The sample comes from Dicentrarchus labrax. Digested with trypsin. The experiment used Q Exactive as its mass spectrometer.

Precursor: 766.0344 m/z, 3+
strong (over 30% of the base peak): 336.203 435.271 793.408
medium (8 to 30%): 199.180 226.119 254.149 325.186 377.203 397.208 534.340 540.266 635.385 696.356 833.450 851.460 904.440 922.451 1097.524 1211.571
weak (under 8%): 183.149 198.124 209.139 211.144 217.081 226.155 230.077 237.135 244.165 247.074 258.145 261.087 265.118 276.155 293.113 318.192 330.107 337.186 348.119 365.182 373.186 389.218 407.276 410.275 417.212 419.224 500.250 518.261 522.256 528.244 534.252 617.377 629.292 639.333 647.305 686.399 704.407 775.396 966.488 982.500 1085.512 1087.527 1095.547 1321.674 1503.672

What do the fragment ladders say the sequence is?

The neutral mass is 2295.081 Da for the 3+ precursor at m/z 766.0344.

The y-ion series, read from the C-terminus, with a start of 19.018 (water plus a proton):
y2 276.155: +257.137 = a gap that fits E + K, or R + T (order open)
y3 377.203: +101.048 = T
y4 540.266: +163.063 = Y
y5 639.333: +99.067 = V
y6 696.356: +57.023 = G
y7 793.408: +97.052 = P
y8 922.451: +129.043 = E
y9 1085.512: +163.061 = Y
Remaining mass between the last y ion and MH+: 1210.58 = a gap of unknown composition

b ladder, starting at 1.007 for a proton, read from the N-terminus:
b(n) 336.203: +335.196 = a gap of unknown composition
b(n) 435.271: +99.068 = V
b(n) 534.340: +99.069 = V
b(n) 635.385: +101.045 = T
b(n) 851.460: +216.075 = a gap that fits D + T, or E + S (order open)
b(n) 982.500: +131.040 = M
b(n) 1097.524: +115.024 = D
b(n) 1211.571: +114.047 = N
b(n) 1503.672: +292.101 = a gap that fits E + Y (order open)

These singly charged ions give only part of the sequence: {335.196}VVT{216.075}MDNYEPGVYT{257.137}.

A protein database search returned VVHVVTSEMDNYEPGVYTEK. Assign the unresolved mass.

- VVH: calculated 335.196, observed 335.196
- SE: calculated 216.075, observed 216.075
- EK: calculated 257.138, observed 257.137
Calculated mass 2295.073 Da; observed 2295.081 Da.

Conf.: near certain
Peak labels: internal VH-CO at 209.139, internal SE at 217.081, internal DN at 230.077, internal VH at 237.135, internal MD at 247.074, internal PGV at 254.149, y2-H2O at 258.145, internal YT at 265.118, y2 at 276.155, internal YE at 293.113, b3 at 336.203, internal SEM at 348.119, y3 at 377.203, y7^2+ at 397.208, a4 at 407.276, internal PGVY at 417.212, b4 at 435.271, internal PGVYT at 518.261, y4-H2O at 522.256, y9-H2O^2+ at 534.252, b5 at 534.340, y4 at 540.266, b6-H2O at 617.377, b6 at 635.385, y5 at 639.333, internal PGVYTE at 647.305, y6 at 696.356, b7-H2O at 704.407, y7-H2O at 775.396, y7 at 793.408, b8-H2O at 833.450, b8 at 851.460, y8-H2O at 904.440, y8 at 922.451, b9 at 982.500, y9 at 1085.512, b10 at 1097.524, b11 at 1211.571, b13 at 1503.672